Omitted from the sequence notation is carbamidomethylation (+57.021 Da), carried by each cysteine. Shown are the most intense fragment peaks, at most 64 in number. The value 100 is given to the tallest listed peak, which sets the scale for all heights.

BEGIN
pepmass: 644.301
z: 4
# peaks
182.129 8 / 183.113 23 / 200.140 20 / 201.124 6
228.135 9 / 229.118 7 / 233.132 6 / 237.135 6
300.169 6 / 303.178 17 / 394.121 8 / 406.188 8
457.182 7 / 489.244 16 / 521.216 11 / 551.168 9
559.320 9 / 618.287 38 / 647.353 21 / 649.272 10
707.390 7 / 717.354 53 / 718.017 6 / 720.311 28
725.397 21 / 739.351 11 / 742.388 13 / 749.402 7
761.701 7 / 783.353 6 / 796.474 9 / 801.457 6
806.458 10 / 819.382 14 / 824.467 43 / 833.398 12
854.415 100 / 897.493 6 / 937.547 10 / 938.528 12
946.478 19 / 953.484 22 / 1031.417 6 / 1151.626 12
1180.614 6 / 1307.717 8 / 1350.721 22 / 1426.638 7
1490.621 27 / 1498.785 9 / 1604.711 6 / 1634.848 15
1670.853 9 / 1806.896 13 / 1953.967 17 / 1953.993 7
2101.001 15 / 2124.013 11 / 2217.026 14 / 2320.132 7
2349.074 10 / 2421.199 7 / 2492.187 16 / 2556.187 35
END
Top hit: QVMDM[Oxidation]FGDHFGLNIVHVEGEQR, probability 70%; alternatively QVM[Oxidation]DMFGDHFGLNIVHVEGEQR, probability 30%
The site of the modification is ambiguous.
Protein: GMP synthase [glutamine-hydrolyzing] (guaA, A0A411IPQ4); Position in protein: 272-293; Species: Enterobacter cloacae; Observed mass: 2573.175 Da
Fragment ions for the first candidate: y2 303.178, y4 489.244, y5 618.287, y6 717.354, y7 854.415, y8 953.484, y10 1180.614, y11^2+ 647.353, y12 1350.721, y13^2+ 749.402, y14 1634.848, y16 1806.896, y17 1953.967, y18 2101.001, y19^3+ 739.351, b2 228.135, b4-17 457.182, b13-18 1490.621, a2 200.140, internal VE-28 201.124, internal VE 229.118, internal VH 237.135

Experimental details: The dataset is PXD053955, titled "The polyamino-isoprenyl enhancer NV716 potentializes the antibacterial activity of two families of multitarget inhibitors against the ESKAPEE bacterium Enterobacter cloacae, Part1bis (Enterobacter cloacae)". Origin (species): Enterobacter cloacae. Sample details: strain: ATCC 23355; material: cell lysate; extract: streptavidin enrichment of click-labelled proteins. Peptides were generated by digestion with trypsin. Measured on Q Exactive Plus. Note that fragments of known charge are reported as if singly charged.